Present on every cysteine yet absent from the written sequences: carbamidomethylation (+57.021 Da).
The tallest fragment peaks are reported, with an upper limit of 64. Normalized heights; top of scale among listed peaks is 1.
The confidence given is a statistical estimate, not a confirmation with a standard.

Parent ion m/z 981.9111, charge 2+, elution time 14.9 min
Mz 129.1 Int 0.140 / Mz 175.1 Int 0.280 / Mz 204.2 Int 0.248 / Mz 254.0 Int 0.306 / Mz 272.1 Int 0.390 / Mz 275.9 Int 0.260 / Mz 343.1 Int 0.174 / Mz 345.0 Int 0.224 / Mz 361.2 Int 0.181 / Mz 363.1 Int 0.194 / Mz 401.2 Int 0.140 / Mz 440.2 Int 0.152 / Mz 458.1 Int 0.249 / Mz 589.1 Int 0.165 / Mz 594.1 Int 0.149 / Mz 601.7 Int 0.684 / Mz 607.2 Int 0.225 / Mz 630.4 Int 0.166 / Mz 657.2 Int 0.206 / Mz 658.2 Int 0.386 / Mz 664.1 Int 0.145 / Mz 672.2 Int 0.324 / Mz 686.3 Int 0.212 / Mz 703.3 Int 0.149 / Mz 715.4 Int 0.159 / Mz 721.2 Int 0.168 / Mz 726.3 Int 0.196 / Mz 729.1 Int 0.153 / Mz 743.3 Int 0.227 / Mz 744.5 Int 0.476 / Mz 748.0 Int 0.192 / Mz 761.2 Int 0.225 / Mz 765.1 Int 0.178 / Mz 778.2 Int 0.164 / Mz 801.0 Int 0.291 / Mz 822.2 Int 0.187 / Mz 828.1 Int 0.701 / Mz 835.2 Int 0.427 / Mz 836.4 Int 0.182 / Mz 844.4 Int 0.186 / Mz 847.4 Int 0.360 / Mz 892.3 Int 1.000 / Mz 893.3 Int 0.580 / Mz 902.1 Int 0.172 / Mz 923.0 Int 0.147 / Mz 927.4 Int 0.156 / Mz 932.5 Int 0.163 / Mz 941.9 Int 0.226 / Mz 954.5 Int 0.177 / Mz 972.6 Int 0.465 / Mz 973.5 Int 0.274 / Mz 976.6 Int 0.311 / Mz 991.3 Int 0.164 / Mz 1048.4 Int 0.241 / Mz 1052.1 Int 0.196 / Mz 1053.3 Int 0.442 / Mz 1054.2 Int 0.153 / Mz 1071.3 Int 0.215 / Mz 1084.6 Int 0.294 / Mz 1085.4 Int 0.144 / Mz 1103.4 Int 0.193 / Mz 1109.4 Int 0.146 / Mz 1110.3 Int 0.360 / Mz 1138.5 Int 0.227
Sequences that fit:
1) DCSLGGGGGPGGVGGGGGGGGGGM[Oxidation]R	secure
Chemical formula: C73H119N29O31S2 | Monoisotopic mass: 1961.8068 Da | Protein match: CCHC-type zinc finger nucleic acid binding protein (CNBP, Q8T8R1) | Protein positions: 19-43 | Organism: Drosophila melanogaster | Precursor neutral mass: 1961.808 Da | Order taken from the database: D1-C2, P10-G11, G19-M24
Identified fragments: y1 at 175.1; b2 at 275.9; b3-H2O at 345.0; b3 at 363.1; b4-H2O at 458.1; y7-H2O at 589.1; y16^2 at 601.7; y7 at 607.2; y17^2 at 630.4; y8 at 664.1; y9-H2O at 703.3; y9 at 721.2; b9-H2O at 743.3; y21^2 at 744.5; b9 at 761.2; y10 at 778.2; y22^2 at 801.0; y11 at 835.2; y11+i at 836.4; y23^2 at 844.4; y12 at 892.3; y12+i at 893.3; prec-H2O^2 at 972.6; y13 at 991.3; y14 at 1048.4; b13 at 1071.3

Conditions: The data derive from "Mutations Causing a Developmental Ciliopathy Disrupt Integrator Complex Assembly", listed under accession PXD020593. Species listed for the study: Drosophila melanogaster and Homo sapiens. The peptides result from digestion with trypsin. Instrument | Orbitrap Fusion. The fragment scans are low resolution (about ±0.5 m/z).